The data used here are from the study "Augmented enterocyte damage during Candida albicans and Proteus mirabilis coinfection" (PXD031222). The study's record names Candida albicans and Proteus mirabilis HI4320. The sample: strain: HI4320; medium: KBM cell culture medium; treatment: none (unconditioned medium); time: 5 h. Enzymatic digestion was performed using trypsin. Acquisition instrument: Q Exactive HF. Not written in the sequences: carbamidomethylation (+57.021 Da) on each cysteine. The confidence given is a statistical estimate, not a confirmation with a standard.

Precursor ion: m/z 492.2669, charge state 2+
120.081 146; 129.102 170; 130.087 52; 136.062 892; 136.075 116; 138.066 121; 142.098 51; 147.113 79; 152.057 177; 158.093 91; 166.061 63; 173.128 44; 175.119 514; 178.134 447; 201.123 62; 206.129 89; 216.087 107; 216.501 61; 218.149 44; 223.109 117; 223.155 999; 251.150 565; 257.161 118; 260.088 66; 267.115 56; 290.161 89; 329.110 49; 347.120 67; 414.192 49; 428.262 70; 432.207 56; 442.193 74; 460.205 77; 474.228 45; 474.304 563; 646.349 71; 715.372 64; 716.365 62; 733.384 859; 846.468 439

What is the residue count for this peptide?
9 amino acid residues.

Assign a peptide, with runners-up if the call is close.
1) HLSGDSLVR (near certain)

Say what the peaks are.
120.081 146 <unknown>; 129.102 170 <unknown>; 130.087 52 <unknown>; 136.062 892 <unknown>; 136.075 116 <unknown>; 138.066 121 <unknown>; 142.098 51 <unknown>; 147.113 79 <unknown>; 152.057 177 <unknown>; 158.093 91 <y1-NH3>; 166.061 63 <unknown>; 173.128 44 <int(LS-CO)>; 175.119 514 <y1>; 178.134 447 <unknown>; 201.123 62 <int(LS)>; 206.129 89 <unknown>; 216.087 107 <unknown>; 216.501 61 <unknown>; 218.149 44 <unknown>; 223.109 117 <unknown>; 223.155 999 <a2>; 251.150 565 <b2>; 257.161 118 <y2-NH3>; 260.088 66 <int(SGD)>; 267.115 56 <unknown>; 290.161 89 <unknown>; 329.110 49 <unknown>; 347.120 67 <int(SGDS)>; 414.192 49 <unknown>; 428.262 70 <unknown>; 432.207 56 <unknown>; 442.193 74 <unknown>; 460.205 77 <unknown>; 474.228 45 <unknown>; 474.304 563 <y4>; 646.349 71 <y6>; 715.372 64 <y7-H2O>; 716.365 62 <unknown>; 733.384 859 <y7>; 846.468 439 <y8>

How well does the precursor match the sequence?
The calculated value is m/z 492.2671, and the resulting error is -0.4 ppm.

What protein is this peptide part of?
CTP synthase (pyrG, B4EUF6, Proteus mirabilis), residues 447 to 455.

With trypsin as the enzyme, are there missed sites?
Count: 0.

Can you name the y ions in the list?
y1, y4, y6, y7 and y8.